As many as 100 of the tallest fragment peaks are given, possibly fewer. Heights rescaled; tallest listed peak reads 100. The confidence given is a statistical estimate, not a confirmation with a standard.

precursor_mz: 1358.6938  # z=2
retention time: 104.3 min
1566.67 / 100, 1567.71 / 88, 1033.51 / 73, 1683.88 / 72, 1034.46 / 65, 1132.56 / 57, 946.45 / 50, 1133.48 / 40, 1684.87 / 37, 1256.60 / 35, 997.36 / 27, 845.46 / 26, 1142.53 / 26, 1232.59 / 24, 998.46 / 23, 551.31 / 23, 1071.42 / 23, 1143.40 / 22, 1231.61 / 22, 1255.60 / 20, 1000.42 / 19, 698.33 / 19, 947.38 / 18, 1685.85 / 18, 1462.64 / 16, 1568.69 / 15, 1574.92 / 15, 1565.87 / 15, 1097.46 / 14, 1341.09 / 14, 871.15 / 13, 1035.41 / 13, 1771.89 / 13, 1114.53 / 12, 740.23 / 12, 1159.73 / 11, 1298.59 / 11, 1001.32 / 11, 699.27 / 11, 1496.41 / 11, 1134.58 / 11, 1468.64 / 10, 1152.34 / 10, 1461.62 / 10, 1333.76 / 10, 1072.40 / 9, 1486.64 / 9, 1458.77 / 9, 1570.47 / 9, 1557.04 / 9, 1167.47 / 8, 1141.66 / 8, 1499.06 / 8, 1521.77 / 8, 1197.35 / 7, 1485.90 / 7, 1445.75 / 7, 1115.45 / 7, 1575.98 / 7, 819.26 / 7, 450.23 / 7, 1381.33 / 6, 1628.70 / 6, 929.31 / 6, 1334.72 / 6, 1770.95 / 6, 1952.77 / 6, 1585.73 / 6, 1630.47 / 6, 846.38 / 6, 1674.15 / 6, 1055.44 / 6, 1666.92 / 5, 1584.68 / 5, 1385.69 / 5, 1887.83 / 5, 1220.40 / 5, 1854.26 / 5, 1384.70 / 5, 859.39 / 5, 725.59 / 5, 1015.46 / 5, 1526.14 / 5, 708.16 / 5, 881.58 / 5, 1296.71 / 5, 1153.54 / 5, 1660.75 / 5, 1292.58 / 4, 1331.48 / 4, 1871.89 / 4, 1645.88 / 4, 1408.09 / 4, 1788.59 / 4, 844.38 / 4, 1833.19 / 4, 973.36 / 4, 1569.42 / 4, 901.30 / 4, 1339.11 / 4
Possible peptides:
- [Acetyl]-AAETLTELEAAIETVVSTFFTFAGR	firm, 99%
Calculated mass: 2715.3643 Da
Intensity explained: 58%
Bonds covered: 13 of 24
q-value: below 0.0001
Source protein: Protein S100-A13 (S100a13, P97352)
Neutral mass: 2715.373 Da
Order not shown by the fragments: A1-E9, F22-R25
Identified fragments:
ion	m/z
y4	450.23
y5	551.31
y6	698.33
y6 13C	699.27
b7-H2O	740.23
y7	845.46
y7 13C	846.38
y8	946.45
y8 13C	947.38
b9	1000.42
b9 13C	1001.32
y9-H2O	1015.46
y9	1033.51
b10	1071.42
b10 13C	1072.40
a11 or y10-H2O	1114.53
y10	1132.56
y10 13C	1133.48
b11	1142.53
b11 13C	1143.40
y11	1231.61
b12	1255.60
b13	1384.70
b13 13C	1385.69
y13	1461.62
b15-H2O	1566.67
b15-H2O 13C	1567.71
y14	1574.92
y14 13C	1575.98
b15	1584.68
b15 13C	1585.73
y15	1645.88
b16	1683.88
b16 13C	1684.87
b17	1770.95
b18	1871.89

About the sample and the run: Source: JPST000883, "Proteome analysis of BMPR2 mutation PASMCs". This one is from Mus musculus. The sample: material: pulmonary artery smooth muscle cells; treatment: hypoxia. Enzyme used for proteolysis: trypsin. The experiment used Orbitrap Fusion ETD as its mass spectrometer. Fragment m/z values are accurate only to about 0.5.